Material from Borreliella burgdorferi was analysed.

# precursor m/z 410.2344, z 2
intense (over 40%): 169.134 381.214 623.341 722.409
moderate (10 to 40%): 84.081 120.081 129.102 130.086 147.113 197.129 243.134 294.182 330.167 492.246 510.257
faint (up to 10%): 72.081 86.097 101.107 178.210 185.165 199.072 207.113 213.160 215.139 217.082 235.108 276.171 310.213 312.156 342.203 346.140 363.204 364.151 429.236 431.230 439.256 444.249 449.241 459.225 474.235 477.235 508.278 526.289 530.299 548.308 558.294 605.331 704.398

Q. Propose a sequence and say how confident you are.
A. {"PILN(+0.98)SFK": "firm"}

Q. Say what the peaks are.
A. y1 (147.113); y2 (294.182); y3 (381.214); y6 (722.409); b4 (439.256); b5 (526.289); y1-H2O (129.102); y1-NH3 (130.086); y2-H2O (276.171); y3-H2O (363.204); y6-H2O (704.398); b5-H2O (508.278); internal ILN(+0.98) (342.203); internal ILN(+0.98)S (429.236); imm(K-NH3) (84.081); imm(L/I) (86.097); imm(K) (101.107); imm(F) (120.081)

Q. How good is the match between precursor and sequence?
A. The m/z calculates to 410.2342, so the error is +0.5 ppm.

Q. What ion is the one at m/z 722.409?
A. mz=722.409; ion=y6; description=the last 6 residues (ILNSFK), charge 1+